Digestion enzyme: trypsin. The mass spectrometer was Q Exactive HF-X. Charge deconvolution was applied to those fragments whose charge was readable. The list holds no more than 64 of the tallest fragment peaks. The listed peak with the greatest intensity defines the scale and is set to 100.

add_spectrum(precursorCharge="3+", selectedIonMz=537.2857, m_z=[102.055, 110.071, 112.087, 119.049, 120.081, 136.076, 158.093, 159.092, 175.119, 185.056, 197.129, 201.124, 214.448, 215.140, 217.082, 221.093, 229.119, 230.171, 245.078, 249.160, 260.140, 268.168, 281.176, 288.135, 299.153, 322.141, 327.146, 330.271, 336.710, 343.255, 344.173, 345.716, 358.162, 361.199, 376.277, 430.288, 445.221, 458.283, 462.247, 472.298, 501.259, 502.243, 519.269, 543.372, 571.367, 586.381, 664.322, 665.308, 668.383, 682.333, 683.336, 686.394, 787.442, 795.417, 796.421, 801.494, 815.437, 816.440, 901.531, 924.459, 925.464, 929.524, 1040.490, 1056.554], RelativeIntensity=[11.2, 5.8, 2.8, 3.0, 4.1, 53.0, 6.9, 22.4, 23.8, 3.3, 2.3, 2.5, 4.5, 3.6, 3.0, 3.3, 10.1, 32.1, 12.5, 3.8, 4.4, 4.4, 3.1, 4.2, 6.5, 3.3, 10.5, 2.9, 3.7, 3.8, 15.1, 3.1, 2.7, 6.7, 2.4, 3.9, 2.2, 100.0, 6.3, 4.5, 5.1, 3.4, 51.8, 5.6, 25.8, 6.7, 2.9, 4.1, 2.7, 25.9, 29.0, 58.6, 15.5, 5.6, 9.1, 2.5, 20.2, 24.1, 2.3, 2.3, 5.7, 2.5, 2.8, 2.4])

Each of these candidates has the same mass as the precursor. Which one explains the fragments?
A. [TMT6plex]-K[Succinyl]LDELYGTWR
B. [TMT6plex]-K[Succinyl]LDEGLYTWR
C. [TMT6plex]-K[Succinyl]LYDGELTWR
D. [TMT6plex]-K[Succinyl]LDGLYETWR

Best fit: A
Matched b and y ions: 12 for A, 9 for B, 5 for C and 7 for D.

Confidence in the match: 90%
Peak identities: 458.283 -> b1, 686.394 -> b3, 136.076 -> immonium Y, 519.269 -> y4, 230.171 -> cleaved tag, 682.333 -> y5, 571.367 -> b2, 175.119 -> y1, 159.092 -> immonium W, 815.437 -> b4, 787.442 -> a4, 344.173 -> y2-NH3, 245.078 -> int(DE), 102.055 -> immonium E, 229.119 -> int(LD), 158.093 -> y1-NH3, 361.199 -> y2, 462.247 -> y3, 543.372 -> a2, 795.417 -> y6, 501.259 -> y4-H2O, 260.140 -> y4 2+, 288.135 -> int(TW), 665.308 -> y5-NH3, 430.288 -> a1, 502.243 -> y4-NH3, 322.141 -> int(YGT), 221.093 -> int(YG), 217.082 -> int(DE-CO), 664.322 -> y5-H2O, 112.087 -> immonium R-NH3, 668.383 -> b3-H2O, 358.162 -> int(LDE), 201.124 -> int(LD-CO), 924.459 -> y7, 445.221 -> y3-NH3